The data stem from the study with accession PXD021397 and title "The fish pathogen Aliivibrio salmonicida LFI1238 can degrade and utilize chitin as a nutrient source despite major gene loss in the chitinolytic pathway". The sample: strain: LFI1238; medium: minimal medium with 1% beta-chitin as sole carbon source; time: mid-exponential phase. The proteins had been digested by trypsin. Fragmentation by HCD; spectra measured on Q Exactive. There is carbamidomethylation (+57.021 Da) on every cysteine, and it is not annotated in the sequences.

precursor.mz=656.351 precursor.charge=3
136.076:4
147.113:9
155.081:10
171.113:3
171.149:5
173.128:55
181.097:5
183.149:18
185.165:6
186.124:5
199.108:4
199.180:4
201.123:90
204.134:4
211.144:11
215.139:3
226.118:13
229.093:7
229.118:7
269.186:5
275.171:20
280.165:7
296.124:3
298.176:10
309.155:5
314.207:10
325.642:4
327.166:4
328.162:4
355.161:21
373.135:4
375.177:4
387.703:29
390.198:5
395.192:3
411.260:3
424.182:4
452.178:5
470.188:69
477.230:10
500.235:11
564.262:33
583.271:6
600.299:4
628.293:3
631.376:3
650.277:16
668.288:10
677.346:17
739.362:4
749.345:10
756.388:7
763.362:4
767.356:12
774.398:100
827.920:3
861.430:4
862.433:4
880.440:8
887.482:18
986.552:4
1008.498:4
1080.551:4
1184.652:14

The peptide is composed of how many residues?
Residues: 20.

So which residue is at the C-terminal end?
Lysine (K).

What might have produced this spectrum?
SLLPGAEDPTVLPLSSDGAK
Est. probability: 98%

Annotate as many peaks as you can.
147.113 → y1
275.171 → y3
390.198 → y4
477.230 → y5
564.262 → y6
677.346 → y7
774.398 → y8
387.703 → y8++
887.482 → y9
986.552 → y10
1184.652 → y12
201.123 → b2
314.207 → b3
411.260 → b4
880.440 → b9
1080.551 → b11
756.388 → y8-H2O
862.433 → b9-H2O
173.128 → a2
155.081 → int. PG
171.113 → int. PT-CO
181.097 → int. PT-H2O
183.149 → int. LP-CO
199.108 → int. PT
211.144 → int. LP
226.118 → int. PGA
280.165 → int. PTV-H2O
298.176 → int. PTV
355.161 → int. PGAE
373.135 → int. GAED
470.188 → int. PGAED
500.235 → int. PLSSD